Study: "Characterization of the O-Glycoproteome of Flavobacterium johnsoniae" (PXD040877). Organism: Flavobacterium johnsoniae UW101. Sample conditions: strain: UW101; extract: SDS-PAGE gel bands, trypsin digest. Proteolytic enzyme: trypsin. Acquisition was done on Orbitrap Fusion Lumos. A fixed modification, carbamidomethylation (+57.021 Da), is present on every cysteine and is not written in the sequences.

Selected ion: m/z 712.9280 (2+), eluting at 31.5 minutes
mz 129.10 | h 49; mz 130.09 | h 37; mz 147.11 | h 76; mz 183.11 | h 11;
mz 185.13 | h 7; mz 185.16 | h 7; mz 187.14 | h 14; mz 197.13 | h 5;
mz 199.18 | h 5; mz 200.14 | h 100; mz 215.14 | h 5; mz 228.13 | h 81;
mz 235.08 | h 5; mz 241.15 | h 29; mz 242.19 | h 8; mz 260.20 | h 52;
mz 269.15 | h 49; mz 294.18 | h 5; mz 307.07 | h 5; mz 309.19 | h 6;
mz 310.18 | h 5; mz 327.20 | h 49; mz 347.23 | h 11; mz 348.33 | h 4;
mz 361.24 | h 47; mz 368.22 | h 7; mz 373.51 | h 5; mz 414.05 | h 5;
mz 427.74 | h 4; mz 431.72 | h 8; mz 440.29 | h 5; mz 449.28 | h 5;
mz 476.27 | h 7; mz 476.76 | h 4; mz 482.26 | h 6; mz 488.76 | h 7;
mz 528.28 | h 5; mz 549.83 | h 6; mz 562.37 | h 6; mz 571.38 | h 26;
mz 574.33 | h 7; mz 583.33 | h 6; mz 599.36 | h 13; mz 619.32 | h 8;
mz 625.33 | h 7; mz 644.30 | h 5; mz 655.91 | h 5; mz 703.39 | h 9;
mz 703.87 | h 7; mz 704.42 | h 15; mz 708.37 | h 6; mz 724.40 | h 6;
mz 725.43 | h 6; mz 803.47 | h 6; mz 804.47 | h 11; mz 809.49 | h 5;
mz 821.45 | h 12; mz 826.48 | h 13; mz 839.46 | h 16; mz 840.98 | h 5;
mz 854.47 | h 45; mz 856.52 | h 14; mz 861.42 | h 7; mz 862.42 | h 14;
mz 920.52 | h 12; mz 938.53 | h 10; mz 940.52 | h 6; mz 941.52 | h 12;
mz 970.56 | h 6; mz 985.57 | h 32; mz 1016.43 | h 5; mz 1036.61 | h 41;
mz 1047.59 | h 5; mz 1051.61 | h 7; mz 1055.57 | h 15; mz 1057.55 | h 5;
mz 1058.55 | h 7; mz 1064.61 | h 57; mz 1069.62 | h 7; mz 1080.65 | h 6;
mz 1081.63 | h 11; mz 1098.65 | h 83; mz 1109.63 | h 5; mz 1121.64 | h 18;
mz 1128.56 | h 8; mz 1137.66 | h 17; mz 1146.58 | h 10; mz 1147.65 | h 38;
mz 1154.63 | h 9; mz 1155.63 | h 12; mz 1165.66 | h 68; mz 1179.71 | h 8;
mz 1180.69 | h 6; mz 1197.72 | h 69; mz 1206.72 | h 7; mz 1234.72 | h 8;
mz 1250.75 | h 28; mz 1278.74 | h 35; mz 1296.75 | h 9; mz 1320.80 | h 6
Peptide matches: {"NLVLEREPITLK": "very high, 99%"}
Calculated monoisotopic mass: 1423.8399 Da | Share of listed intensity explained: 71% | Protein match: Two component regulator three Y domain protein (Fjoh_0602, A5FMD2) | Protein positions: 604-615 | Species: Flavobacterium johnsoniae | Order not shown by the fragments: N1-L2
Matched peaks: 129.10 = y1-H2O+ | 130.09 = y1-NH3+ | 147.11 = y1+ | 187.14 = internal IT-CO | 197.13 = internal IT-H2O | 200.14 = a2+ | 215.14 = internal IT | 228.13 = b2+ | 242.19 = y2-H2O+ | 260.20 = y2+ | 309.19 = b3-H2O+ | 310.18 = b3-NH3+ | 327.20 = b3+ | 361.24 = y3+ | 427.74 = b7++ | 440.29 = b4+ | 476.27 = b8++ | 528.28 = internal LERE | 549.83 = y9++ | 571.38 = y5+ | 574.33 = b10-H2O++ | 583.33 = b10++ | 599.36 = y10++ | 704.42 = prec-NH3++ | 725.43 = b6+ | 826.48 = a7+ | 854.47 = b7+ | 856.52 = y7+ | 985.57 = y8+ | 1036.61 = a9+ | 1047.59 = b9-NH3+ | 1064.61 = b9+ | 1080.65 = y9-H2O+ | 1081.63 = y9-NH3+ | 1098.65 = y9+ | 1137.66 = a10+ | 1147.65 = b10-H2O+ | 1165.66 = b10+ | 1179.71 = y10-H2O+ | 1180.69 = y10-NH3+ | 1197.72 = y10+ | 1250.75 = a11+ | 1278.74 = b11+